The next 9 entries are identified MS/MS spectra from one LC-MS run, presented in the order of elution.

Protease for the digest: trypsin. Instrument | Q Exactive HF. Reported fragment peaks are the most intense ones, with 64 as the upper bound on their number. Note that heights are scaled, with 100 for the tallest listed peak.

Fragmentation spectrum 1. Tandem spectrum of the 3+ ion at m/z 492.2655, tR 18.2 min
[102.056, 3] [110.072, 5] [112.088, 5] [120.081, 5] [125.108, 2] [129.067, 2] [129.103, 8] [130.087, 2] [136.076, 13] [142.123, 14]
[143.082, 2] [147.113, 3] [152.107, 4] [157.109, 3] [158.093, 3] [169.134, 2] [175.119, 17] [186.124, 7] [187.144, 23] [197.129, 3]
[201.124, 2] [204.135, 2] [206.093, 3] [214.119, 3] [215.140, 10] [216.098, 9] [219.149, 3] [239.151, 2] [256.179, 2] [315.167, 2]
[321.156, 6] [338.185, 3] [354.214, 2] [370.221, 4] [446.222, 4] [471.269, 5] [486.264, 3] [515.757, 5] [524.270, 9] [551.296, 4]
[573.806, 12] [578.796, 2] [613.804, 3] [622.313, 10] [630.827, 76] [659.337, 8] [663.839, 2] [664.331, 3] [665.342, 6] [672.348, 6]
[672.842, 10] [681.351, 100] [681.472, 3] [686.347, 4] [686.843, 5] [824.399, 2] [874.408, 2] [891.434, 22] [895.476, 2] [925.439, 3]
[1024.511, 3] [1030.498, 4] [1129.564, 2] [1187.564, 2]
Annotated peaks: 102.056 (E immonium); 112.088 (R-NH3 immonium); 136.076 (Y immonium); 157.109 (y1-H2O); 158.093 (y1-NH3); 175.119 (y1); 186.124 (NV-CO internal); 187.144 (a2); 197.129 (b2-H2O); 214.119 (NV internal); 215.140 (b2); 216.098 (TN internal); 256.179 (VR internal); 315.167 (TNV internal); 321.156 (y2-NH3); 338.185 (y2); 370.221 (NVR internal); 446.222 (y8++); 471.269 (TNVR internal); 486.264 (p-H2O+++); 515.757 (y9-NH3++); 524.270 (y9++); 551.296 (y5); 573.806 (y10++); 622.313 (y11-NH3++); 630.827 (y11++); 665.342 (y6); 672.348 (y12-H2O++); 672.842 (y12-NH3++); 681.351 (y12++); 874.408 (y8-NH3); 891.434 (y8)
Peptide call: ITNVRPENGGVYR [99%]
Elemental formula: C63H103N21O20
Share of listed intensity explained: 78%
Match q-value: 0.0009
Stretches of unproven order: P6-E7, G9-V11

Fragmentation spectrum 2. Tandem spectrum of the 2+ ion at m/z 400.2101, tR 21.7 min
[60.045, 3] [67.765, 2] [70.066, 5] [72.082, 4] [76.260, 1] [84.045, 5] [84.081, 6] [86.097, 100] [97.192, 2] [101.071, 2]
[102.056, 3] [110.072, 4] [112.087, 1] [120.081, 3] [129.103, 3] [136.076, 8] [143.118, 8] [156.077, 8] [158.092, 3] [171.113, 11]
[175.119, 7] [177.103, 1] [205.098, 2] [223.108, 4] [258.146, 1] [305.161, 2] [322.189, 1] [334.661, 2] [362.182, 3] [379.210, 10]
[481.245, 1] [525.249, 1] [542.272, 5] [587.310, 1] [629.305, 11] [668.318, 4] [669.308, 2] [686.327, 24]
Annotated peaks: 60.045 (S immonium); 86.097 (L/I immonium); 112.087 (R-NH3 immonium); 120.081 (F immonium); 136.076 (Y immonium); 143.118 (a2); 158.092 (y1-NH3); 171.113 (b2); 175.119 (y1); 177.103 (GF-CO internal); 205.098 (GF internal); 258.146 (b3); 305.161 (y2-NH3); 322.189 (y2); 334.661 (y6-H2O++); 362.182 (y3-NH3); 379.210 (y3); 525.249 (y4-NH3); 542.272 (y4); 629.305 (y5); 668.318 (y6-H2O); 686.327 (y6)
Peptide call: LGSYGFR [99%]
Elemental formula: C37H54N10O10
Share of listed intensity explained: 80%
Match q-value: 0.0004
Stretches of unproven order: none

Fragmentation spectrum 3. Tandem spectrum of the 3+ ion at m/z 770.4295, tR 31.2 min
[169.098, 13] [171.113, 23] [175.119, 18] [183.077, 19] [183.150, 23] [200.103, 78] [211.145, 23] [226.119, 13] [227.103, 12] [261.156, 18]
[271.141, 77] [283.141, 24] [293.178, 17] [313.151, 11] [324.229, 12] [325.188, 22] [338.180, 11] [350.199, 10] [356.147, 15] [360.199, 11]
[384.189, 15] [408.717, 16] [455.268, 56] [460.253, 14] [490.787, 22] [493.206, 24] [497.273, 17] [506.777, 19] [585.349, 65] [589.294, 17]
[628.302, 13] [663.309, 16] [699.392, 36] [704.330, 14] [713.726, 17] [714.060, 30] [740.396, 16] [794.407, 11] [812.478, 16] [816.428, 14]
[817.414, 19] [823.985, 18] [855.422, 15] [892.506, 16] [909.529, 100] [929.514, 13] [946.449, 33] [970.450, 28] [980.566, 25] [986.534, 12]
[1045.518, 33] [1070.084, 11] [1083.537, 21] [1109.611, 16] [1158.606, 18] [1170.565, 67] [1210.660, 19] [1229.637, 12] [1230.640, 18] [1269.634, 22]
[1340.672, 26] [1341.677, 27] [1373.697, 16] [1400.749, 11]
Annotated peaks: 171.113 (b2); 175.119 (y1); 293.178 (y5++); 324.229 (PIL internal); 325.188 (PLN internal); 350.199 (y6++); 356.147 (PEE internal); 360.199 (y3); 455.268 (y8++); 490.787 (y9++); 493.206 (PEEH internal); 585.349 (y5); 663.309 (b6); 699.392 (y6); 713.726 (y19+++); 714.060 (y19+++ iso1); 740.396 (b14-H2O++); 812.478 (y7); 823.985 (y15++); 909.529 (y8); 980.566 (y9); 986.534 (b9); 1070.084 (y19++); 1109.611 (y10); 1210.660 (y11); 1400.749 (b13)
Peptide call: VAPEEHPILLTEAPLNPKANR [99%]
Elemental formula: C103H169N29O31
Share of listed intensity explained: 43%
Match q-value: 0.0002
Stretches of unproven order: V1-A2, P3-H6, P7-L9, P17-K18, A19-N20

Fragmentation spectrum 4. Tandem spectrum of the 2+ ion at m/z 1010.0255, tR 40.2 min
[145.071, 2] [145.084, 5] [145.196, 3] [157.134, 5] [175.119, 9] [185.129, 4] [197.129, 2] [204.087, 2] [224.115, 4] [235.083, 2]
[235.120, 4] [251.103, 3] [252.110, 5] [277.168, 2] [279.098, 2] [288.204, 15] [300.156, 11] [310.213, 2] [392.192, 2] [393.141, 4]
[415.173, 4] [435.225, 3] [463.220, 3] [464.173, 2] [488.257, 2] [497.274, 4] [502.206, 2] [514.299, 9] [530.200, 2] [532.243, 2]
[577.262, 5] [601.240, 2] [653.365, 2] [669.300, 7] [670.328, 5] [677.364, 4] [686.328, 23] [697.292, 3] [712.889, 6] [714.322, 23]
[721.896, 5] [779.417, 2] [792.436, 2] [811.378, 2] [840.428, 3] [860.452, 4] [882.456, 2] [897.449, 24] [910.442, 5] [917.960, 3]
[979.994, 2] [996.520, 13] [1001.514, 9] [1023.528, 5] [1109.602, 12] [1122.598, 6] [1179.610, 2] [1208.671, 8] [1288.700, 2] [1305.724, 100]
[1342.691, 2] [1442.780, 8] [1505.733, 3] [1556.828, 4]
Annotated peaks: 157.134 (a2); 175.119 (y1); 185.129 (b2); 197.129 (PV internal); 224.115 (NH-CO internal); 235.120 (HP internal); 251.103 (DY-CO internal); 252.110 (NH internal); 279.098 (DY internal); 288.204 (y2); 300.156 (b3); 310.213 (PVL internal); 393.141 (DYN internal); 415.173 (YNH internal); 435.225 (a4); 463.220 (b4); 497.274 (y4-NH3); 514.299 (y4); 530.200 (DYNH internal); 577.262 (b5); 653.365 (y11++); 677.364 (y5); 686.328 (a6); 697.292 (b6-NH3); 712.889 (y12-H2O++); 714.322 (b6); 721.896 (y12++); 811.378 (b7); 840.428 (y6); 860.452 (y14++); 897.449 (y7); 910.442 (b8); 917.960 (y15++); 996.520 (y8); 1001.514 (p-NH3++); 1023.528 (b9); 1109.602 (y9); 1122.598 (b10); 1179.610 (b11); 1208.671 (y10); 1288.700 (y11-NH3); 1305.724 (y11); 1342.691 (b12); 1442.780 (y12); 1556.828 (y13)
Peptide call: AIDYNHPVLVGYYPELR [99%]
Elemental formula: C95H139N23O26
Share of listed intensity explained: 88%
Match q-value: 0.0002
Stretches of unproven order: A1-I2, P14-E15

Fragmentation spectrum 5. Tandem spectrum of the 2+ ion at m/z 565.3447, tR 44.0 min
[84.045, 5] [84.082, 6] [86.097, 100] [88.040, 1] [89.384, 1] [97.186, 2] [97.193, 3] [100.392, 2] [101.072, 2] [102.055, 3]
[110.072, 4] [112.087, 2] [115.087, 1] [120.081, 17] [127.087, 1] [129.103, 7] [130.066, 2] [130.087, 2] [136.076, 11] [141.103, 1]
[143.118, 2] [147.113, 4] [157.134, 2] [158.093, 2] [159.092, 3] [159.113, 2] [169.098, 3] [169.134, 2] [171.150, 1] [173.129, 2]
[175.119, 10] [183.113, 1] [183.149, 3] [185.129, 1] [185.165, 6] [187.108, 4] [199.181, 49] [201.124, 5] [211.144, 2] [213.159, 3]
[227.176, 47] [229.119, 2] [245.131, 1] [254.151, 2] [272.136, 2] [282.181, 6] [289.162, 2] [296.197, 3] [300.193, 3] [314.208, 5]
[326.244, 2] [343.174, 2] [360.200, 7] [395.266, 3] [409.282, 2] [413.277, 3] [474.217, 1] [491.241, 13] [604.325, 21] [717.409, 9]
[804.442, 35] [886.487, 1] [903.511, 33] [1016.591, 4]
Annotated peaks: 86.097 (L/I immonium); 112.087 (R-NH3 immonium); 158.093 (y1-NH3); 159.113 (VS-CO internal); 169.098 (VS-H2O internal); 173.129 (SL-CO internal); 175.119 (y1); 183.113 (SL-H2O internal); 185.165 (LV-CO internal); 187.108 (VS internal); 199.181 (a2); 201.124 (SL internal); 213.159 (LV internal); 227.176 (b2); 245.131 (LM internal); 272.136 (y2-NH3); 282.181 (LVS-H2O internal); 289.162 (y2); 296.197 (SLL-H2O internal); 300.193 (LVS internal); 314.208 (SLL internal); 326.244 (b3); 343.174 (y3-NH3); 360.200 (y3); 395.266 (b4-H2O); 413.277 (b4); 474.217 (y4-NH3); 491.241 (y4); 604.325 (y5); 717.409 (y6); 804.442 (y7); 886.487 (y8-NH3); 903.511 (y8); 1016.591 (y9)
Peptide call: LLVSLLMANR [99%]
Elemental formula: C50H92N14O13S
Share of listed intensity explained: 80%
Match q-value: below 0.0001
Stretches of unproven order: none

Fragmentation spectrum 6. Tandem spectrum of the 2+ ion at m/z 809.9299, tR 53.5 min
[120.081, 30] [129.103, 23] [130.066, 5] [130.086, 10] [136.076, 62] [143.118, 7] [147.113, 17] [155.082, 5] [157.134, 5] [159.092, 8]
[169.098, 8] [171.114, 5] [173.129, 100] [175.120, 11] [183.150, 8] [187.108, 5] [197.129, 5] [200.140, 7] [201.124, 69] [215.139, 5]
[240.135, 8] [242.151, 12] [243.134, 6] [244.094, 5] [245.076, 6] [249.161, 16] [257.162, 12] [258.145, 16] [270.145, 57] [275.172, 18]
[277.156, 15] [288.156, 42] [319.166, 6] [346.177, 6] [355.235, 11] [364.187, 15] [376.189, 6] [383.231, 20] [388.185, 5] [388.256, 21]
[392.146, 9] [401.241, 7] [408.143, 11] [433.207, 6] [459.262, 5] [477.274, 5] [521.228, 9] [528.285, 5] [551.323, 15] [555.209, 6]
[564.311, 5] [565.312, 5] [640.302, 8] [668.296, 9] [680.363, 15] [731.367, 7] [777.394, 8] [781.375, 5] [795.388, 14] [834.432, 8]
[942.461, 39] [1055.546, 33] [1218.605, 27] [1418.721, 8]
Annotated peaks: 120.081 (F immonium); 129.103 (y1-H2O); 130.086 (y1-NH3); 136.076 (Y immonium); 147.113 (y1); 173.129 (a2); 201.124 (b2); 242.151 (LQ internal); 245.076 (DE internal); 249.161 (LY-CO internal); 257.162 (y2-H2O); 258.145 (y2-NH3); 270.145 (b3-H2O); 275.172 (y2); 277.156 (LY internal); 288.156 (b3); 346.177 (SLY-H2O internal); 364.187 (SLY internal); 376.189 (LFD internal); 383.231 (b4-H2O); 388.256 (y3); 392.146 (FDE internal); 401.241 (b4); 408.143 (DEY internal); 477.274 (LSLY internal); 521.228 (DEYL internal); 551.323 (y4); 555.209 (FDEY internal); 680.363 (y5); 795.388 (y6); 942.461 (y7); 1055.546 (y8); 1218.605 (y9); 1418.721 (y11)
Peptide call: SLSLYLFDEYLQK [99%]
Elemental formula: C77H115N15O23
Share of listed intensity explained: 80%
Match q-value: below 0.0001
Stretches of unproven order: S1-L2

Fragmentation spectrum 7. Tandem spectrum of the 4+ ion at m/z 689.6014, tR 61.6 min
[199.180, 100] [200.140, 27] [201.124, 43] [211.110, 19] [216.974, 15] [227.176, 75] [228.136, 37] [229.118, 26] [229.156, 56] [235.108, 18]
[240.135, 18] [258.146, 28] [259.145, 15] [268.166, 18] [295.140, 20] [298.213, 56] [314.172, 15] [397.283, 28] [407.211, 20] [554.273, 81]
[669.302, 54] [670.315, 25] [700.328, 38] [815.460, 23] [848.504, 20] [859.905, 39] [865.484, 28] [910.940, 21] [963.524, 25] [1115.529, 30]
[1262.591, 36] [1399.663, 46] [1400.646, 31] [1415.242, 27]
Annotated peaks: 199.180 (a2); 201.124 (LD-CO internal); 227.176 (b2); 229.118 (LD internal); 298.213 (b3); 314.172 (VVD internal); 397.283 (b4); 407.211 (y3); 554.273 (y4); 669.302 (y5); 700.328 (y11++); 859.905 (y14++); 1115.529 (y9); 1262.591 (y10); 1399.663 (y11)
Peptide call: ILAVVDPNNTGYVHFDAFLDFMTR [90%]
Elemental formula: C127H187N31O36S
Share of listed intensity explained: 59%
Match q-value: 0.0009
Stretches of unproven order: V5-T10, G11-V13, D16-L19, M22-R24

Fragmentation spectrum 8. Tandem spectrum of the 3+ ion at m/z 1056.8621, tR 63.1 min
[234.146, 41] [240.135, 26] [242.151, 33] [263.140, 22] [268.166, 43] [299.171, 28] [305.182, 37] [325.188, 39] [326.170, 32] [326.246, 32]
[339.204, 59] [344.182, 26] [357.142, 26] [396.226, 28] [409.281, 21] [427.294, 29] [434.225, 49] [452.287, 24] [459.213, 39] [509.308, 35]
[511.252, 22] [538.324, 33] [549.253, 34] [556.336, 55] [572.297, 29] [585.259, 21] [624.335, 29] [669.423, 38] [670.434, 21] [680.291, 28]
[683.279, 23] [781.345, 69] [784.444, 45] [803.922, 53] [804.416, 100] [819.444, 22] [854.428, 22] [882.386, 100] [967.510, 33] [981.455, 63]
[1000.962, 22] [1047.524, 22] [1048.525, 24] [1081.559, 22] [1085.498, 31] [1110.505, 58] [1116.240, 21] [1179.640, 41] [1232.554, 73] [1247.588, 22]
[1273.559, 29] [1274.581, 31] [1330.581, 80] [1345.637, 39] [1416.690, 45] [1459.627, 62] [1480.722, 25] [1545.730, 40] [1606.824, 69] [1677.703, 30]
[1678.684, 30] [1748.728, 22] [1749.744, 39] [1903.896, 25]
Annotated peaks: 234.146 (y2); 242.151 (LQ internal); 299.171 (INA internal); 305.182 (y3); 325.188 (PIN internal); 326.170 (IDP internal); 326.246 (b3); 344.182 (ITE internal); 396.226 (PINA internal); 409.281 (b4-H2O); 427.294 (b4); 434.225 (y4); 509.308 (PINAL internal); 538.324 (b5-H2O); 549.253 (y5); 556.336 (b5); 669.423 (b6); 680.291 (y6); 781.345 (y7); 784.444 (b7); 882.386 (y8); 981.455 (y9); 1110.505 (y10); 1273.559 (y11); 1330.581 (y12); 1459.627 (y13); 1677.703 (y15); 1748.728 (y16); 1749.744 (y16 iso1)
Peptide call: VIITEIDPINALQASMEGYEVTTMDEASK [99%]
Elemental formula: C136H222N32O50S2
Share of listed intensity explained: 50%
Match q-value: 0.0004
Stretches of unproven order: V1-I3, P8-Q13, S15-M16, S28-K29

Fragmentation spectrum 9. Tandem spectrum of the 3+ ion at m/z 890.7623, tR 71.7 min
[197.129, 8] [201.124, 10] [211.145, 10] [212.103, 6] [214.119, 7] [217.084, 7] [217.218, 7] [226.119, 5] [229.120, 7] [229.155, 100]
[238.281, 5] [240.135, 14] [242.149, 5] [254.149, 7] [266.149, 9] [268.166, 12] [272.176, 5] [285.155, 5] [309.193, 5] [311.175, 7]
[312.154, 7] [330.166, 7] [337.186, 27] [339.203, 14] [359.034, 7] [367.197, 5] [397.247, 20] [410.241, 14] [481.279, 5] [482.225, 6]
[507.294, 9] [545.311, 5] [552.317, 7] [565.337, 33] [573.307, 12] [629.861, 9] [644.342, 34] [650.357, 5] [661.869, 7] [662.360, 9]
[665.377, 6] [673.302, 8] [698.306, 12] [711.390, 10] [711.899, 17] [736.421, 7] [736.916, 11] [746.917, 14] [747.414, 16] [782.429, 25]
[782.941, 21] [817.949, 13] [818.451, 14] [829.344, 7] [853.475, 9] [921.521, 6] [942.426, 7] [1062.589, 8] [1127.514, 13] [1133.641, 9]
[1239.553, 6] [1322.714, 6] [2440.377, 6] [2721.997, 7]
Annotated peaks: 201.124 (b2); 312.154 (b3-H2O); 330.166 (b3); 367.197 (y3); 482.225 (y4); 673.302 (b6); 698.306 (y6); 829.344 (y7); 942.426 (y8); 1127.514 (y10)
Peptide call: TVEDVELWLSEIEGQLMSEDYGK [90%]
Elemental formula: C117H180N26O43S
Share of listed intensity explained: 11%
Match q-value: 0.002
Stretches of unproven order: T1-V2, D4-E6, L7-E13, G14-Q15, S18-E19, Y21-K23